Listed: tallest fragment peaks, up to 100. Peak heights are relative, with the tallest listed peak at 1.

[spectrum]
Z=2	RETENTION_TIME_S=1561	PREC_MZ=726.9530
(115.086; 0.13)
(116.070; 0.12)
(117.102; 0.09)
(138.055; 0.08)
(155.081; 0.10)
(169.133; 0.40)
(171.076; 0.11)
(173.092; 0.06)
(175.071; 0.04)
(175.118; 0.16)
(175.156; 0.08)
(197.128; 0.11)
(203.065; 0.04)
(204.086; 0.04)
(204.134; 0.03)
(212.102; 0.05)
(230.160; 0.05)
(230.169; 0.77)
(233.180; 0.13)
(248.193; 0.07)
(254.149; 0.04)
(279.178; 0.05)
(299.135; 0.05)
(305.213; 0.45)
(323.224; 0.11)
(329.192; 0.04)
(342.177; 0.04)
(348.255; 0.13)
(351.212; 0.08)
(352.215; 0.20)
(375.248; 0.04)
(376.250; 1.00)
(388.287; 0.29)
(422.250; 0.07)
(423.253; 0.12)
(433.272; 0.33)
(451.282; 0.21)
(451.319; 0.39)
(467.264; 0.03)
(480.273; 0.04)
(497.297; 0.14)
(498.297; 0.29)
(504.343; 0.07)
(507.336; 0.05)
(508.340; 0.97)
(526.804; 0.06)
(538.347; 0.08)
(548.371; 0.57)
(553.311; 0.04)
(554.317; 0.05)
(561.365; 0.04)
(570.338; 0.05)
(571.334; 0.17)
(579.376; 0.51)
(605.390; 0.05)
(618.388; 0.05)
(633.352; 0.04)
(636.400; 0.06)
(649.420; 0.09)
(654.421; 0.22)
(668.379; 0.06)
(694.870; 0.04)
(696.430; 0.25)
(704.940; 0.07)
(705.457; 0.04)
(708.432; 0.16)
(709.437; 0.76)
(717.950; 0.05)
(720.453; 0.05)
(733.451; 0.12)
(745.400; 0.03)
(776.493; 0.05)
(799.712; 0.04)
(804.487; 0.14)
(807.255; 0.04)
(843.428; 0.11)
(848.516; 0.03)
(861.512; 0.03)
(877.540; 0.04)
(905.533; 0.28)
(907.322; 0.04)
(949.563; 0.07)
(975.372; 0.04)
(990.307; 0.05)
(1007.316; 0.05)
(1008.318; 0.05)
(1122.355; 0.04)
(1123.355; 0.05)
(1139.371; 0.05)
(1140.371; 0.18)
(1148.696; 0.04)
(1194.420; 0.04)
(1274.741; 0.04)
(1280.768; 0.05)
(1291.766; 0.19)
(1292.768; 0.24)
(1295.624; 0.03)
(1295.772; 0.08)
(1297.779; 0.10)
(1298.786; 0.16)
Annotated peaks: y2 (548.371), intact tag (305.213), y1 (451.319), b7 (905.533), y4-17^2 (352.215), b6 (804.487), b5 (733.451), y3 (649.420), b2 (504.343), y7 (949.563), y4 (720.453), precursor-18^2 (717.950), a6 (776.493), b3 (605.390), a7 (877.540), a5 (705.457), y6 (848.516)
Proposed sequence: K[+304.2071]ATGAATPK[+304.2071], moderate / [+304.2071]-KATGAATPK[+304.2071], very low

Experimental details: The sample derives from Homo sapiens. Proteolytic enzyme: trypsin. MS/MS on Orbitrap Exploris 480, fragmentation by HCD.